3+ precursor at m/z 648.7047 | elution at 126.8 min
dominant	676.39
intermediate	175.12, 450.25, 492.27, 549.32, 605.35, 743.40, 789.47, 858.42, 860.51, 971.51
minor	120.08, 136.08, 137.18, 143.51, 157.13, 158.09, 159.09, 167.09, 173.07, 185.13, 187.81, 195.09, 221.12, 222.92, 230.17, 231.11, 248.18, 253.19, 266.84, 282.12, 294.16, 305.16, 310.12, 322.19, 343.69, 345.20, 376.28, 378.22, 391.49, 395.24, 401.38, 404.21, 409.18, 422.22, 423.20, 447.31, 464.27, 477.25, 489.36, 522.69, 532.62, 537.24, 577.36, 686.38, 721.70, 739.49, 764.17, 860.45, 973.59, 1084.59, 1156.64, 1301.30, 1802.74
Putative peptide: [+229.1629]-DFLALALLDGHVQFR, 99%
Mods: a TMT 6/10/11-plex tag on the N-terminus
Chemical formula: C88[13C]4H143N22[15N]O23
Precursor error: +4.7 ppm
Intensity explained: 81%
Cleavages seen: 14 of 14
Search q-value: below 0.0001
Organism: Mus musculus
Neutral mass: 1943.092 Da
Fragment ions: 175.12 [y1], 322.19 [y2], 450.25 [y3], 549.32 [y4], 686.38 [y5], 343.69 [y5(2+)], 743.40 [y6], 858.42 [y7], 971.51 [y8], 1084.59 [y9], 345.20 [b1], 492.27 [b2], 605.35 [b3], 676.39 [b4], 789.47 [b5], 860.51 [b6], 973.59 [b7], 158.09 [y1-17], 305.16 [y2-17], 477.25 [y8-18(2+)], 464.27 [a2], 577.36 [a3], 157.13 [int. LA-28], 167.09 [int. GH-28], 185.13 [int. LA], 195.09 [int. GH], 294.16 [int. GHV], 310.12 [int. DGH], 409.18 [int. DGHV], 422.22 [int. GHVQ], 423.20 [int. LDGH], 120.08 [immonium F], 230.17 [whole tag]

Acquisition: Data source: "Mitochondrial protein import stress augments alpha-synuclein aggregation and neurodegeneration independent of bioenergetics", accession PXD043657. Biological source: Mus musculus. Recorded for this sample: material: spinal cord, Triton X-100 insoluble fraction; extract: 0.5% Triton X-100 insoluble fraction. Proteins were cut into peptides with trypsin. Instrument of acquisition: Orbitrap Fusion Lumos.